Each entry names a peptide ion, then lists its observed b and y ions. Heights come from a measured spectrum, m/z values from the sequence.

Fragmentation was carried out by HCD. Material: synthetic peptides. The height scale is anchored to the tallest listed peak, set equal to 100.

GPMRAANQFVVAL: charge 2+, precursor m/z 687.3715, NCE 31
BEGIN PEAKS
132.102:12 = y1
155.081:3 = b2
203.139:50 = y2
302.207:16 = y3
413.703:37 = b8++
442.223:12 = b4
487.237:97 = b9++
513.260:7 = b5
536.771:85 = b10++
584.297:14 = b6
586.306:19 = b11++
621.824:4 = b12++
698.340:13 = b7
826.399:44 = b8
973.467:57 = b9
1072.536:100 = b10
1171.604:26 = b11
END PEAKS

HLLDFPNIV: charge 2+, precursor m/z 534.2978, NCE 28
BEGIN PEAKS
118.086:5 = y1
231.170:8 = y2
251.150:6 = b2
362.195:10 = b6++
364.234:3 = b3
419.216:7 = b7++
442.266:3 = y4
475.758:4 = b8++
479.261:9 = b4
626.330:71 = b5
723.382:2 = b6
837.425:100 = b7
950.509:8 = b8
END PEAKS

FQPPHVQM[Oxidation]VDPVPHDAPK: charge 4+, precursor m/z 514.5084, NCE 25
BEGIN PEAKS
244.166:3 = y2
276.134:48 = b2
315.203:4 = y3
332.674:34 = y6++
430.230:2 = y4
430.735:37 = y8++
488.248:3 = y9++
529.265:5 = y14+++
540.768:1 = b9++
561.615:3 = y15+++
567.289:3 = y5
593.966:100 = y16+++
598.282:10 = b10++
646.808:4 = b11++
664.341:95 = y6
763.410:2 = y7
860.462:25 = y8
975.489:5 = y9
1195.556:1 = b10
END PEAKS